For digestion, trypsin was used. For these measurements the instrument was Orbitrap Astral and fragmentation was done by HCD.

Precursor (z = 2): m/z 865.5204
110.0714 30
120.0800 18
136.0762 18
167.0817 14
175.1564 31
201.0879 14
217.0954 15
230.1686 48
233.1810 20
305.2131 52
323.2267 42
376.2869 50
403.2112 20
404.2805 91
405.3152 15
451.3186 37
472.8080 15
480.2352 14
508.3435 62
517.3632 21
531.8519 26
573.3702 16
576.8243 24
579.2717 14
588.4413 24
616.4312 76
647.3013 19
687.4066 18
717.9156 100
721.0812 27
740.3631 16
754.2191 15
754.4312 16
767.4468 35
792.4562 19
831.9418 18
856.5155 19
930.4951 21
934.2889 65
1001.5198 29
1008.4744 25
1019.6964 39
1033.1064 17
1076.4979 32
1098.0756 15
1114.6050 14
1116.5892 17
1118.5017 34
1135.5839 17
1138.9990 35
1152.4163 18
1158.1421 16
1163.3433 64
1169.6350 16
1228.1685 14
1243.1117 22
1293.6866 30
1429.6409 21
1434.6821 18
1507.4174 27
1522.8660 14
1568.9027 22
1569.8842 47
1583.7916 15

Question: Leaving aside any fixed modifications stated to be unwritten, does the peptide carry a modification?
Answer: The answer is yes: a TMTpro tag on the N-terminus and a TMTpro tag on K10.

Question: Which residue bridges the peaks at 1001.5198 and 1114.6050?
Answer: Delta = 113.0852; match: leucine or isoleucine (L/I) (residue mass 113.0841).

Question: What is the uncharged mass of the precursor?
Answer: The expression (m/z − 1.00728) × 2 evaluates to 1729.026 Da.

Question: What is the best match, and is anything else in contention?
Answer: (+304.21)-VLVLSQDYGK(+304.21)
Match confidence: almost certain

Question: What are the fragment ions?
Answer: 451.3186 y(1) | 508.3435 y(2) | 1001.5198 y(6) | 1114.6050 y(7) | 404.2805 b(1) | 517.3632 b(2) | 616.4312 b(3) | 376.2869 a(1) | 588.4413 a(3) | 856.5155 parent-H2O++ | 136.0762 Y immonium | 305.2131 tag ion

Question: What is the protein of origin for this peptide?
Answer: Spectrin beta chain, non-erythrocytic 1 (SPTBN1, Q01082), residues 549 to 558.

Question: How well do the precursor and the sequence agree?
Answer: From the calculated m/z, 865.5208, an error of -0.5 ppm follows.